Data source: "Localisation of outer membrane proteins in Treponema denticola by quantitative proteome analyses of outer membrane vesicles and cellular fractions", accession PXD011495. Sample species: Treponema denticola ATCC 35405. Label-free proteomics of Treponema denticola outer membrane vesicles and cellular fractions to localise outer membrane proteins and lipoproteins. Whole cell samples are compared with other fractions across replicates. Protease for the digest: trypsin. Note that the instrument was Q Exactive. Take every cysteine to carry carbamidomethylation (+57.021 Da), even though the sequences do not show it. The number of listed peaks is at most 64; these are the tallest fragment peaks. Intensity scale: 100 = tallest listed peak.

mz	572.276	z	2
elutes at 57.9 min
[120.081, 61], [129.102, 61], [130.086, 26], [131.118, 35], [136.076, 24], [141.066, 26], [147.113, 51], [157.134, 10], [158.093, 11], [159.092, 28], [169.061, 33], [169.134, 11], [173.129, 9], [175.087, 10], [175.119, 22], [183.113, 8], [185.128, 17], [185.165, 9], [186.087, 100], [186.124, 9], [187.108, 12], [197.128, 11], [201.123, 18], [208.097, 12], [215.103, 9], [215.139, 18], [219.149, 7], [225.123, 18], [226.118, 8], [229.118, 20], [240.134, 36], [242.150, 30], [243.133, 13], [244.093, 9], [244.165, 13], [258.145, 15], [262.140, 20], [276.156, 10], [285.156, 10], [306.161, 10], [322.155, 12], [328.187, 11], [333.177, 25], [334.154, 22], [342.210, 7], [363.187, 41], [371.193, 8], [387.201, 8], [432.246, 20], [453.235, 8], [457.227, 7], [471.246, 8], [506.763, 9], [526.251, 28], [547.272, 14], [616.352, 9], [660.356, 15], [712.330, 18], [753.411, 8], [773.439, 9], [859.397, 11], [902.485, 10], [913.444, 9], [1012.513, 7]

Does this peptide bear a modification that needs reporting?
No reportable modification.

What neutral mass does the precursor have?
1142.537 Da, calculated as (m/z − 1.00728) × 2.

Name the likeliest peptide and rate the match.
ANVFWYSEK - confident

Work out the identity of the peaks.
F immonium = 120.081, y1-H2O = 129.102, y1-NH3 = 130.086, Y immonium = 136.076, y1 = 147.113, a2 = 158.093, W immonium = 159.092, b2-NH3 = 169.061, b2 = 186.087, y2-H2O = 258.145, y2 = 276.156, b3 = 285.156, y3 = 363.187, y4 = 526.251, y5 = 712.330, y6 = 859.397

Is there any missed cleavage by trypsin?
There are none.